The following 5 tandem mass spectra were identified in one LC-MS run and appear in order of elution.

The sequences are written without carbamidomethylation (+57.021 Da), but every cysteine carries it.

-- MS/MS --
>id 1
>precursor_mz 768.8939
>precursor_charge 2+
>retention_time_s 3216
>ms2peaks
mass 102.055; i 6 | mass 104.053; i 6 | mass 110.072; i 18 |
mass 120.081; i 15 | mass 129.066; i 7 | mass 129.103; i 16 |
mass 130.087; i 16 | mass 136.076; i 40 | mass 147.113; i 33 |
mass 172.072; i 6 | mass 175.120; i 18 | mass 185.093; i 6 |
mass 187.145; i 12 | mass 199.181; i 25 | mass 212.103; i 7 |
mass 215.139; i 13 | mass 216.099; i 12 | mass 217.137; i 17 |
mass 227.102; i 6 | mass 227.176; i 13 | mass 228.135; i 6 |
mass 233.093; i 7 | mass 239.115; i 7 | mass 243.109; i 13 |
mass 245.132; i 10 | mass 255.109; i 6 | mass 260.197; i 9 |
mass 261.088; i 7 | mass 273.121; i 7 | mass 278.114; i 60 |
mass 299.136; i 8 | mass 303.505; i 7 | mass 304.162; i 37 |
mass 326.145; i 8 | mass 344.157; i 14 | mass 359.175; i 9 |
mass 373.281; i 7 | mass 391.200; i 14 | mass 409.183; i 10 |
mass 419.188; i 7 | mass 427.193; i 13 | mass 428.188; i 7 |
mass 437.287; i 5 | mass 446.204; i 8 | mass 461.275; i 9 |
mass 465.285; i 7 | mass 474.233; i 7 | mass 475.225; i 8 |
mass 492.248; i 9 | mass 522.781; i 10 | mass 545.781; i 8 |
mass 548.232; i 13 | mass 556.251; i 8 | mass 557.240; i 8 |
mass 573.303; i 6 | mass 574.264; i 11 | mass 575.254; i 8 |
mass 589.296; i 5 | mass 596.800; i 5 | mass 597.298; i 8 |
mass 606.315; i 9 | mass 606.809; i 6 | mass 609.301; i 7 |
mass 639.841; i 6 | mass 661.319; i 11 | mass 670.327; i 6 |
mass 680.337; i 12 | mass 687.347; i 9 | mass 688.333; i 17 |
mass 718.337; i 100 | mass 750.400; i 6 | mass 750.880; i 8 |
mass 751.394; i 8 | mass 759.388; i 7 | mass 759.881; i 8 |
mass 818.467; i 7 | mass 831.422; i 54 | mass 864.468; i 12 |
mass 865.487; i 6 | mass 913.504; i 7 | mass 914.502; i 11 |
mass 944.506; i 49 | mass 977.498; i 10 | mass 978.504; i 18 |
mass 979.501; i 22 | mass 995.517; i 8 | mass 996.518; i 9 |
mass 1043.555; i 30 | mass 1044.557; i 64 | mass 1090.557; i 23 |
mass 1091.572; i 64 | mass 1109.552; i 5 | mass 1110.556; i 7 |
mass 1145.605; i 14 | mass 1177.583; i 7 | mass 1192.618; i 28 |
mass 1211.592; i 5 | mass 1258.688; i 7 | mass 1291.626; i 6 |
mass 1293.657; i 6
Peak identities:
* 175.120 = y1 +R
* 304.162 = y2 +E
* 419.188 = y3 +D
* 548.232 = y4 +E
* 661.319 = y5 +I
* 718.337 = y6 +G
* 831.422 = y7 +I
* 944.506 = y8 +L
* 1091.572 = y9 +F
* 1192.618 = y10 +T
* 129.066 = b2 +AG
* 243.109 = b3 +N
* 344.157 = b4 +T
* 326.145 = b4-H2O
* 427.193 = b5-H2O
* 574.264 = b6-H2O
* 687.347 = b7-H2O
* 688.333 = b7-NH3
* 759.388 = precursor-H2O++
* 759.881 = precursor-NH3++
* 255.109 = int GNT-H2O
* 273.121 = int GNT
* 102.055 = immonium E
* 120.081 = immonium F
ID: AGNTTFLIGIEDER isolated at M+1
Match probability: 99%
PTMs: none
Intensity explained: 37%
Stretches of unproven order: A1-G2

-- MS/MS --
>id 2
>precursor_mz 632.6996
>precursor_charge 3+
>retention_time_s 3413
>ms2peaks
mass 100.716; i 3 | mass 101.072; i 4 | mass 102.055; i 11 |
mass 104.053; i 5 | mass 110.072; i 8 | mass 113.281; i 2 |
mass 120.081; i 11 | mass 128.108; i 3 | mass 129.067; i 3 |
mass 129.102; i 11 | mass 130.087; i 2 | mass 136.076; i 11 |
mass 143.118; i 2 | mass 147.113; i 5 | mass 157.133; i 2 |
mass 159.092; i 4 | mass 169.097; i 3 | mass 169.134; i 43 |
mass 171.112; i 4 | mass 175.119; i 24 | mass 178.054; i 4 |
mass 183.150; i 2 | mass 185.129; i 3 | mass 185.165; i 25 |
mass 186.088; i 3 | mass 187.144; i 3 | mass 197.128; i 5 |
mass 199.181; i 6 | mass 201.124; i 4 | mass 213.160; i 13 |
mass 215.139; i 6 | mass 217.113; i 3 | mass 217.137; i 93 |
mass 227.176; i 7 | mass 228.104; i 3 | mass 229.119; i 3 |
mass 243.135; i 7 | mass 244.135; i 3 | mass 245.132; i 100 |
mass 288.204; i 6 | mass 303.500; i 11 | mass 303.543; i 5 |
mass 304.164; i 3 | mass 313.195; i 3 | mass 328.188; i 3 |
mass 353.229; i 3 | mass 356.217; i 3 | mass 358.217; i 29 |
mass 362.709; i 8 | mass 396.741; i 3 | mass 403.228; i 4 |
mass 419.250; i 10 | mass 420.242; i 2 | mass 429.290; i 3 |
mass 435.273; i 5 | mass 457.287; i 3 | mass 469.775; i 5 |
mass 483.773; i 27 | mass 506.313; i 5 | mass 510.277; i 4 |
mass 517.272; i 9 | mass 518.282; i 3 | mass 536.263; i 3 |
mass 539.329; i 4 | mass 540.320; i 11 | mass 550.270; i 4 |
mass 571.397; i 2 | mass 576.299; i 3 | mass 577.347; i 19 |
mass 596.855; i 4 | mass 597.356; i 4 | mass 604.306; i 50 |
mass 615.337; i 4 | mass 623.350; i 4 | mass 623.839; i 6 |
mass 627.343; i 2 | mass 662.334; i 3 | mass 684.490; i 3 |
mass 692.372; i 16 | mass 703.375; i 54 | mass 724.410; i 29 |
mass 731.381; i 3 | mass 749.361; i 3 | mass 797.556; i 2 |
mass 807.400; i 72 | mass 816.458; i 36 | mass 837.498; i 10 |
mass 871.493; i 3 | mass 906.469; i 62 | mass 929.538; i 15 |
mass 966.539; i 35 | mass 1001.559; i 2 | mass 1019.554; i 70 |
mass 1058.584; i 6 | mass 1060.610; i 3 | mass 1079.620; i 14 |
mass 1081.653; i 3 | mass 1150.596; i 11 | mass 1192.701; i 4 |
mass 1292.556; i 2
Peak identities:
* 175.119 = y1 +R
* 304.164 = y2 +E
* 403.228 = y3 +V
* 517.272 = y4 +N
* 604.306 = y5 +S
* 703.375 = y6 +V
* 816.458 = y7 +L
* 929.538 = y8 +I
* 1058.584 = y9 +E
* 353.229 = b3 +RPV
* 539.329 = b5 +SV
* 724.410 = b7 +GQ
* 362.709 = b7++
* 837.498 = b8 +L
* 419.250 = b8++
* 966.539 = b9 +E
* 483.773 = b9++
* 1079.620 = b10 +I
* 540.320 = b10++
* 1192.701 = b11 +L
* 596.855 = b11++
* 356.217 = int LEI
* 101.072 = immonium Q
* 102.055 = immonium E
* 597.356 = b11++ isotope
ID: RPVSVGQLEILVSNVER isolated at M+1
Match probability: 99%
PTMs: none
Intensity explained: 32%
Stretches of unproven order: R1-V3, S4-V5, G6-Q7

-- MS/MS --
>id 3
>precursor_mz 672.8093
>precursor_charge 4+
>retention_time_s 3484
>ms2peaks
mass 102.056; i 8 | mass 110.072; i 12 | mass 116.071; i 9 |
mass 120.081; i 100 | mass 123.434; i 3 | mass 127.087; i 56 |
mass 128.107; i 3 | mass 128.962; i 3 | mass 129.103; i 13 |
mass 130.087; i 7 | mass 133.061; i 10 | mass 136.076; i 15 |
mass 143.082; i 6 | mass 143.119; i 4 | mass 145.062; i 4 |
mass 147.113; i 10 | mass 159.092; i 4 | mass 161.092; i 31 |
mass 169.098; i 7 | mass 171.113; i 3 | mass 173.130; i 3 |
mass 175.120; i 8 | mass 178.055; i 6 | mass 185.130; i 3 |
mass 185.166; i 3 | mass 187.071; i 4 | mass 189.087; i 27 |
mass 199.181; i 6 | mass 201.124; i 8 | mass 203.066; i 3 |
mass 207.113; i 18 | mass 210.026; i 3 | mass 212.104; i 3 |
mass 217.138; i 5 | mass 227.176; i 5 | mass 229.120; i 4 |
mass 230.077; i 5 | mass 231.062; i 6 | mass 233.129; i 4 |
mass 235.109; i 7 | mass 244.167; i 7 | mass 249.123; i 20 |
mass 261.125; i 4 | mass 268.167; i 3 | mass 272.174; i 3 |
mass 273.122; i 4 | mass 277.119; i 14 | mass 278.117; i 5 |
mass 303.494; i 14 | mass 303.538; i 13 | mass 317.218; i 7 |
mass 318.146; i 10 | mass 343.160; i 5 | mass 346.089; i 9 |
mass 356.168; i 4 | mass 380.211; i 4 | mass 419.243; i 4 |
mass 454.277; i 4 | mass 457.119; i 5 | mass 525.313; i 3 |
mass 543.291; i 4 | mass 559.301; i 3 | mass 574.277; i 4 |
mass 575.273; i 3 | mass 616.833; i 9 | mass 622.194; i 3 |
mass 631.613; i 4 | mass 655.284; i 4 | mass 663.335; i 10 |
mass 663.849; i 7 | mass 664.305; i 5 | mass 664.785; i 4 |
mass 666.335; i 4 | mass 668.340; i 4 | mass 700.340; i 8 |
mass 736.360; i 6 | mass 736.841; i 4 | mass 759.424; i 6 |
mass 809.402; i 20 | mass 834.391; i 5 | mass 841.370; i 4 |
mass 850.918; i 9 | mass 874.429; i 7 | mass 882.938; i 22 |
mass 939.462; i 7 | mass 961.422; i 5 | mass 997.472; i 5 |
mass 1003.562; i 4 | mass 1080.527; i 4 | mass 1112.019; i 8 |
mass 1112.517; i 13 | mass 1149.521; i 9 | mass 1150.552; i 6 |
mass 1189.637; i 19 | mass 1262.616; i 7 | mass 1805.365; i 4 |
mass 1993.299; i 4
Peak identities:
* 147.113 = y1 +K
* 317.218 = y3 +GL
* 454.277 = y4 +H
* 525.313 = y5 +A
* 759.424 = y7 +SF
* 380.211 = y7++
* 874.429 = y8 +D
* 1149.521 = y11 +AGM[Oxidation]
* 575.273 = y11++
* 1262.616 = y12 +I
* 700.340 = y13++ +H
* 809.402 = y15++ +FA
* 882.938 = y16++ +F
* 939.462 = y17++ +L
* 1112.019 = y20++ +DDD
* 189.087 = b2 +TS
* 129.103 = y1-H2O
* 130.087 = y1-NH3
* 668.340 = y13-CH4SO++
* 318.146 = b3-H2O
* 161.092 = a2
* 346.089 = int DDD
* 102.056 = immonium E
* 110.072 = immonium H
* 120.081 = immonium F
* 1112.517 = y20++ isotope
ID: TSFEDDDLFFAHIAGM[Oxidation]DSFAHGLK isolated at M+1
Match probability: 99%
PTMs: oxidation on M16
Intensity explained: 43%
Stretches of unproven order: T1-S2, F3-E4, F10-A11, A14-M16, S18-F19, G22-L23

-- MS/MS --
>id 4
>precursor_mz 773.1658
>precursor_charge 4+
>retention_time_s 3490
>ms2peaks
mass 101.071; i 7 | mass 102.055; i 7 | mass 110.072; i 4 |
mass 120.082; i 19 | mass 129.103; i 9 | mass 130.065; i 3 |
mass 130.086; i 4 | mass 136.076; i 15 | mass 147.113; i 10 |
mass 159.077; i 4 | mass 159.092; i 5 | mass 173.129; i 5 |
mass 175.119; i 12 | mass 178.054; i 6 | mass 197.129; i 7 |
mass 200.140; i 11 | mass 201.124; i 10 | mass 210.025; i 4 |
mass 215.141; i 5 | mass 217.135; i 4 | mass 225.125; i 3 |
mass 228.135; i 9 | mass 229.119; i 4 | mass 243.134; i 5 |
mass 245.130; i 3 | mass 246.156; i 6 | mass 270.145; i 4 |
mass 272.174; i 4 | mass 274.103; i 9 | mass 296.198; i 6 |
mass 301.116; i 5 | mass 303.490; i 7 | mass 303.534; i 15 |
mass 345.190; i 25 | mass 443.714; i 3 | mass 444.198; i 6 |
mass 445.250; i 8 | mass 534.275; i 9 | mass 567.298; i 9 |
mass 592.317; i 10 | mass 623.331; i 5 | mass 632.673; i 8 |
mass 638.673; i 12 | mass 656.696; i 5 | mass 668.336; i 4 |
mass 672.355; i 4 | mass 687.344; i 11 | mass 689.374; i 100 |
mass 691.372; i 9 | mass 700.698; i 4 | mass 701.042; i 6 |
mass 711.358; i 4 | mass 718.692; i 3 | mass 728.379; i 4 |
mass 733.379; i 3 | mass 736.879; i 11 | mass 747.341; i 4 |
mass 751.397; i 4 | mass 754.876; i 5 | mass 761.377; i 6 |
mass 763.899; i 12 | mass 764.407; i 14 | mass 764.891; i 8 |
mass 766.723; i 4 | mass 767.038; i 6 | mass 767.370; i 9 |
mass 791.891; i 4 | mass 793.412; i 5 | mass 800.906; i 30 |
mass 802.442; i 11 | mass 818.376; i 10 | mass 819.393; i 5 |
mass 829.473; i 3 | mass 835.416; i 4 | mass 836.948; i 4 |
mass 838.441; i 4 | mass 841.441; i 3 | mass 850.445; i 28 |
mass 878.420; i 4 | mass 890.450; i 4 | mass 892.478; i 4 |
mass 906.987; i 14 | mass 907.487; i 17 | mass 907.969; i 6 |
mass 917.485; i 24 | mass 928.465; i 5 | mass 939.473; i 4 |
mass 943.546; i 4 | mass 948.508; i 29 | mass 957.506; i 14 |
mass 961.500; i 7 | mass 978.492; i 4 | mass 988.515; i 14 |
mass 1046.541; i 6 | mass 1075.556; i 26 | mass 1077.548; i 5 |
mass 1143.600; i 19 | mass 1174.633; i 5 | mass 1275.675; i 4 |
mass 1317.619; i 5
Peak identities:
* 175.119 = y1 +R
* 246.156 = y2 +A
* 445.250 = y4 +AQ
* 592.317 = y5 +F
* 689.374 = y6 +P
* 345.190 = y6++
* 917.485 = y8 +DL
* 988.515 = y9 +A
* 1075.556 = y10 +S
* 1174.633 = y11 +V
* 1275.675 = y12 +T
* 747.341 = b6
* 818.376 = b7 +A
* 687.344 = b12++
* 736.879 = b13++ +V
* 800.906 = b14++ +Q
* 534.275 = b14+++
* 850.445 = b15++ +V
* 567.298 = b15+++
* 906.987 = b16++ +L
* 957.506 = b17++ +T
* 638.673 = b17+++
* 700.698 = b19+++ +VS
* 1143.600 = b21++ +AD
* 672.355 = y6-NH3
* 928.465 = b8-H2O
* 791.891 = b14-H2O++
* 841.441 = b15-H2O++
* 948.508 = b17-H2O++
* 1077.548 = b20-NH3++
* 159.077 = int SA
* 173.129 = int TV-CO
* 197.129 = int LT-H2O
* 200.140 = int AK
* 201.124 = int TV
* 215.141 = int LT
* 217.135 = int PF-CO
* 228.135 = int QV
* 229.119 = int DL
* 245.130 = int PF
* 274.103 = int SAD
* 101.071 = immonium Q
* 102.055 = immonium E
* 120.082 = immonium F
* 907.487 = b16++ isotope
ID: RFNEEAAKLGEQVQVLTVSADLPFAQAR isolated at M+2
Match probability: 99%
PTMs: none
Intensity explained: 65%
Stretches of unproven order: R1-A6, K8-Q12, A25-Q26

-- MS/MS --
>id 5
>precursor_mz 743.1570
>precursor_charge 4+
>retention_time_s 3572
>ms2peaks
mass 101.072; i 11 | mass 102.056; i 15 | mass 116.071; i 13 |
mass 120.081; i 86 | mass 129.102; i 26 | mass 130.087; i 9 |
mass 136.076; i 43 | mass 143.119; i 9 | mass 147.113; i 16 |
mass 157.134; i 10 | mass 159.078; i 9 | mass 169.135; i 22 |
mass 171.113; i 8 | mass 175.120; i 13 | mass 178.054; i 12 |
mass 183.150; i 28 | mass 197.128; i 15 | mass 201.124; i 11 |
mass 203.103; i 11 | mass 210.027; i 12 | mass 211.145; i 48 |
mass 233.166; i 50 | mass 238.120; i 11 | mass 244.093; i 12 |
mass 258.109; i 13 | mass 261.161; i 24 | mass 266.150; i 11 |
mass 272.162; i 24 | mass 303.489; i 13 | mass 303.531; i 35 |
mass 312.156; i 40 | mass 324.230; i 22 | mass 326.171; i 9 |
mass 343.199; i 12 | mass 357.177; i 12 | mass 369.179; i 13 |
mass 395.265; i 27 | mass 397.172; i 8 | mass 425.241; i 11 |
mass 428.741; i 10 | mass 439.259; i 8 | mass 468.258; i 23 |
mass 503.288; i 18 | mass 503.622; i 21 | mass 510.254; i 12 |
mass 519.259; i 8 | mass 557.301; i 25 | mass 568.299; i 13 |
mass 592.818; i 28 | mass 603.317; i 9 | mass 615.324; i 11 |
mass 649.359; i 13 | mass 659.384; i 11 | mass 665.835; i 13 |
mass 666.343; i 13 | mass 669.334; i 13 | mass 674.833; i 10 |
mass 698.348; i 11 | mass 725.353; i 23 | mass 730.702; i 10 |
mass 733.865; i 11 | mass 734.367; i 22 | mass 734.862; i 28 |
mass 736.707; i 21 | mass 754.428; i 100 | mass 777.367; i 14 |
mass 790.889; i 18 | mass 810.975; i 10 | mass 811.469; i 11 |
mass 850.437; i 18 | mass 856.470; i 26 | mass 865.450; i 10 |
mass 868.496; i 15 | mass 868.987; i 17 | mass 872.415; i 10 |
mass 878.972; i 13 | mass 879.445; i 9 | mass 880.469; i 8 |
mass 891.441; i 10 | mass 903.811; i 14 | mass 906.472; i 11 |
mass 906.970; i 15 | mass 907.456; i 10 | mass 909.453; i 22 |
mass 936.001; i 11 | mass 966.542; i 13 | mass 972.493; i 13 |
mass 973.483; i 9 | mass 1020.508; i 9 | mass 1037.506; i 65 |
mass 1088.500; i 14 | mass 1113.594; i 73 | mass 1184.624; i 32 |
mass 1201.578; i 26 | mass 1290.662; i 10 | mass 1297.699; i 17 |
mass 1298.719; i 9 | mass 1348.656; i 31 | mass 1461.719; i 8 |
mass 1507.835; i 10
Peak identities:
* 147.113 = y1 +K
* 659.384 = y6
* 1113.594 = y10
* 557.301 = y10++
* 1184.624 = y11 +A
* 592.818 = y11++
* 1297.699 = y12 +I
* 649.359 = y12++
* 1507.835 = y14 +PL
* 754.428 = y14++
* 503.288 = y14+++
* 810.975 = y15++ +I
* 868.496 = y16++ +D
* 966.542 = y18++ +PV
* 261.161 = b2 +FL
* 909.453 = b7
* 1037.506 = b8 +Q
* 519.259 = b8++
* 1348.656 = b11 +PVD
* 674.833 = b11++
* 1461.719 = b12 +I
* 129.102 = y1-H2O
* 130.087 = y1-NH3
* 891.441 = b7-H2O
* 510.254 = b8-H2O++
* 665.835 = b11-H2O++
* 233.166 = a2
* 258.109 = int EGA
* 312.156 = int PVD
* 324.230 = int IPL
* 326.171 = int DIP
* 395.265 = int PLIA
* 425.241 = int PVDI
* 439.259 = int DIPL
* 101.072 = immonium Q
* 102.056 = immonium E
* 120.081 = immonium F
* 503.622 = y14+++ isotope
* 666.343 = b11-H2O++ isotope
ID: FLTERFDQPVDIPLIAPIEDEGARVK isolated at M+1
Match probability: 90%
PTMs: none
Intensity explained: 50%
Stretches of unproven order: F1-L2, T3-D7, P9-V10, P13-L14, P17-D20, E21-V25

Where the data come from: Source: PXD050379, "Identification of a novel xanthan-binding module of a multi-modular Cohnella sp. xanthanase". Species sampled: Cohnella sp. Sample details: strain: 56 VKM B-36720; genome: JAZDQE000000000; material: culture supernatant (secretome); extract: in-gel tryptic digest. Digest: trypsin. Acquisition details: instrument Q Exactive HF, fragmentation HCD.